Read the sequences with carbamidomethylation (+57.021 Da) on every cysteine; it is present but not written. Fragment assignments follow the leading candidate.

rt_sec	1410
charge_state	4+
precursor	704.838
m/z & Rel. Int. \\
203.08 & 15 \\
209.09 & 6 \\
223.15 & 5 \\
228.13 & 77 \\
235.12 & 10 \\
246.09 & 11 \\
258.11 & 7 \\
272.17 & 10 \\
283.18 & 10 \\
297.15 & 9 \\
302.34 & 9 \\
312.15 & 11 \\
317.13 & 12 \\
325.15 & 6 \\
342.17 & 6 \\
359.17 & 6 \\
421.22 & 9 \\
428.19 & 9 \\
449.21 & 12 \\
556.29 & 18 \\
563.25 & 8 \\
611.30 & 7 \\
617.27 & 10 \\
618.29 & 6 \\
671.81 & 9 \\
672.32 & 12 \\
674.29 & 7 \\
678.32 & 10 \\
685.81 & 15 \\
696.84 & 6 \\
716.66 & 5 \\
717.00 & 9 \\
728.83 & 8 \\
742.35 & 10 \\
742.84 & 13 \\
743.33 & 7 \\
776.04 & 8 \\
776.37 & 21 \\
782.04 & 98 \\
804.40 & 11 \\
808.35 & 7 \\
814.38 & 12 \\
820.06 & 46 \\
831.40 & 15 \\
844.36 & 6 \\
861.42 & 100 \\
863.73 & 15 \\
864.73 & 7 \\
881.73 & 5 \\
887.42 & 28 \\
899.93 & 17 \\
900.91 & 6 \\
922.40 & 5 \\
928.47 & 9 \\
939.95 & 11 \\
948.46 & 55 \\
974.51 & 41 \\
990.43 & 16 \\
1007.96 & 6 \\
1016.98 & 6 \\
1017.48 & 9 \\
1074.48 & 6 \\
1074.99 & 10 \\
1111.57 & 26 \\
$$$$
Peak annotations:
  272.17 y2+ +PR
  804.40 y7+
  861.42 y8+ +G
  974.51 y9+ +I
  1111.57 y10+ +H
  556.29 y10++
  831.40 y16++
  899.93 y17++ +H
  948.46 y18++ +P
  1016.98 y19++ +H
  678.32 y19+++
  782.04 y22+++ +PVD
  820.06 y23+++ +N
  863.73 y24+++ +M
  887.42 y25+++ +A
  228.13 b3+ +GVA
  359.17 b4+ +M
  939.95 y18-NH3++
  203.08 int(AM)
  235.12 int(HP)
  246.09 int(MN)
  312.15 int(PVD)
  317.13 int(AMN)
  449.21 int(PVDH)
  1017.48 y19++ iso1
Peptide: GVAMNPVDHPHGGGNHQHIGVSSCVPR
Confidence: 0.99
Modifications: only the fixed ones
Chemical formula: C117H182N42O36S2
Theoretical neutral mass: 2815.3143 Da

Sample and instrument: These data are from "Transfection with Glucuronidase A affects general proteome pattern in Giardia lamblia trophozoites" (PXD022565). Species of origin: Giardia duodenalis assemblage B. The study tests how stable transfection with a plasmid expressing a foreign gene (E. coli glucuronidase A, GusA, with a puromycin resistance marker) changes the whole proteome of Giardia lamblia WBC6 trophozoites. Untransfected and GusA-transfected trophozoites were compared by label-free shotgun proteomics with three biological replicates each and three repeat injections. Recorded for this sample: strain: WBC6; material: trophozoites; genotype: wild type (untransfected); medium: modified TYI-S-33. Proteolysis: trypsin. Acquired on Q Exactive HF with HCD.